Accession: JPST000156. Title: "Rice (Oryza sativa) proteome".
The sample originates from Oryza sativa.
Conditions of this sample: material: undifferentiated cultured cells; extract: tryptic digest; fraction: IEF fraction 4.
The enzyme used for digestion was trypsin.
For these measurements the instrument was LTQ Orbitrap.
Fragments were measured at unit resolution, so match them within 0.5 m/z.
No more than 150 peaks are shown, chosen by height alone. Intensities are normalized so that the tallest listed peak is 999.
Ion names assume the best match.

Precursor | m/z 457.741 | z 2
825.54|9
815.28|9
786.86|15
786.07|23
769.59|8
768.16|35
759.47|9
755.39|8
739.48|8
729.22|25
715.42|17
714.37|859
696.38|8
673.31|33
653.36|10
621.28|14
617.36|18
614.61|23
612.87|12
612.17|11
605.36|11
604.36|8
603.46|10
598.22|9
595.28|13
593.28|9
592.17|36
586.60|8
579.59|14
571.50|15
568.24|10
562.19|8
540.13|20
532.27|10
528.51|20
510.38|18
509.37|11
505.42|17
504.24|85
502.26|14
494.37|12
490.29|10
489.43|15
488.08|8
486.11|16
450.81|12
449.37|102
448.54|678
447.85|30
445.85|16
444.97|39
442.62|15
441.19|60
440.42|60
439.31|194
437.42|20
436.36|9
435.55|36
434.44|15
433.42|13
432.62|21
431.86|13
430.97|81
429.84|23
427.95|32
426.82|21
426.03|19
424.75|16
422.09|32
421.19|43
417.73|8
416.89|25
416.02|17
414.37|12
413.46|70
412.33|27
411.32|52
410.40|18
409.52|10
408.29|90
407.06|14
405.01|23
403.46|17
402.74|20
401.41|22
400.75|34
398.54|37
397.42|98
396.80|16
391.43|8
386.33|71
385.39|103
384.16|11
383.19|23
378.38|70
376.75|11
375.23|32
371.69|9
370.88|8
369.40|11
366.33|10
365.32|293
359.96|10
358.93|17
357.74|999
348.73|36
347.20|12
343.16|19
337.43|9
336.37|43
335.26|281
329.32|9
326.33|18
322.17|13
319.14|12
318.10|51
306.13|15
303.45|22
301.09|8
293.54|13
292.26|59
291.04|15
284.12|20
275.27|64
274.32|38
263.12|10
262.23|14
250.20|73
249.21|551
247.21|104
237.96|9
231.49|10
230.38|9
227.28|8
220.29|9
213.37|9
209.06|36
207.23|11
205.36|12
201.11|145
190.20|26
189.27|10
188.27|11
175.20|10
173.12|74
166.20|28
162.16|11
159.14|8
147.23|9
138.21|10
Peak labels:
mz,ion
173.12,a2
201.11,b2
357.74,y6 2+
408.29,y7 2+
430.97,y3
431.86,y3 13C
448.54,precursor-H2O 2+
714.37,y6
715.42,y6 13C
Top hit: VTPDAHFK, probability 0.99
Modified residues: none | Chemical formula: C42H63N11O12 | Calculated monoisotopic mass: 913.4658 Da | Intensity explained: 40% | Bonds covered: 3 of 7